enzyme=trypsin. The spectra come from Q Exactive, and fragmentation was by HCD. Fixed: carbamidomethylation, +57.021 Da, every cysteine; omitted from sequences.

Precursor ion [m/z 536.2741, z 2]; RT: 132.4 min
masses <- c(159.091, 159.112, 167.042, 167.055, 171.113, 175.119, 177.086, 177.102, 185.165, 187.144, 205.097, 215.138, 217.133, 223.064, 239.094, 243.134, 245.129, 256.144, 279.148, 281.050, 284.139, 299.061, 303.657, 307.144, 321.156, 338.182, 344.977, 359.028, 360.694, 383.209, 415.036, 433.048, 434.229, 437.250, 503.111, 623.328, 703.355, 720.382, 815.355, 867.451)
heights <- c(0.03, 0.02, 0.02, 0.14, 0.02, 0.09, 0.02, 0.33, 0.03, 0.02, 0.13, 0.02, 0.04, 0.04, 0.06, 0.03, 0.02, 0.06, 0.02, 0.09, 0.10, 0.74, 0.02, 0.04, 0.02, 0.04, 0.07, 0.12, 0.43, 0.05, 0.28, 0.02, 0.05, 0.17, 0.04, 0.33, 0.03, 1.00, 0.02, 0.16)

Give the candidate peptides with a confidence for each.
GFFPWVYR
P(correct): 0.99

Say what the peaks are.
159.091 immonium W, 175.119 y1, 177.102 a2, 205.097 b2, 217.133 int. FP-CO, 245.129 int. FP, 256.144 int. PW-CO, 284.139 int. PW, 303.657 y4-NH3^2+, 321.156 y2-NH3, 338.182 y2, 360.694 y5^2+, 383.209 int. PWV, 434.229 y6^2+, 437.250 y3, 623.328 y4, 703.355 y5-NH3, 720.382 y5, 867.451 y6

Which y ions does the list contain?
y1, y2, y3, y4, y5 and y6.